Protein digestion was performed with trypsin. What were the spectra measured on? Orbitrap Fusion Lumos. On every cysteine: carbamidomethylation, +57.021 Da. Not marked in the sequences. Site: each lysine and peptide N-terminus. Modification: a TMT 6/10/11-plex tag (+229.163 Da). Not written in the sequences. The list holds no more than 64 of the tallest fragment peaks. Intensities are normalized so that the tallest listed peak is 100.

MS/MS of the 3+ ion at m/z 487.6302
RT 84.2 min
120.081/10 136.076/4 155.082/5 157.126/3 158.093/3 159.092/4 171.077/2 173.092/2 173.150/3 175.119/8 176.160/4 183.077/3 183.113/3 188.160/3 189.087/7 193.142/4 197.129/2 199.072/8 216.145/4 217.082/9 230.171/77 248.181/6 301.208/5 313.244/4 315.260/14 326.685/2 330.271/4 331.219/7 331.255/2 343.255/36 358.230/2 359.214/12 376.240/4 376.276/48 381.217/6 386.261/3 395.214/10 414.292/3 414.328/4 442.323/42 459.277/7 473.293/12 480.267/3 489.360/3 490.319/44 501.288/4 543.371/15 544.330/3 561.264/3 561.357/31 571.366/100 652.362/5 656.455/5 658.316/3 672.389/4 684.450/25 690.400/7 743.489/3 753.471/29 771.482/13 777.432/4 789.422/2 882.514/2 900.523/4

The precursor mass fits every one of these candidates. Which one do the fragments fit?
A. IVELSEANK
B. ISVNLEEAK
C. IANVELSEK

A, sequence IVELSEANK.

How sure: very strong, 99%
Explained peaks: 571.37 -> b3, 230.17 -> cleaved tag, 376.28 -> y1, 490.32 -> y2, 442.32 -> b2, 343.26 -> b1, 561.36 -> y3, 753.47 -> b5-H2O, 684.45 -> b4, 543.37 -> a3, 315.26 -> a1, 771.48 -> b5, 473.29 -> y2-NH3, 217.08 -> internal-SE, 199.07 -> internal-SE-H2O, 189.09 -> internal-SE-CO, 690.40 -> y4, 656.46 -> a4, 900.52 -> b6, 672.39 -> y4-H2O, 414.33 -> a2, 777.43 -> y5, 544.33 -> y3-NH3, 743.49 -> a5, 882.51 -> b6-H2O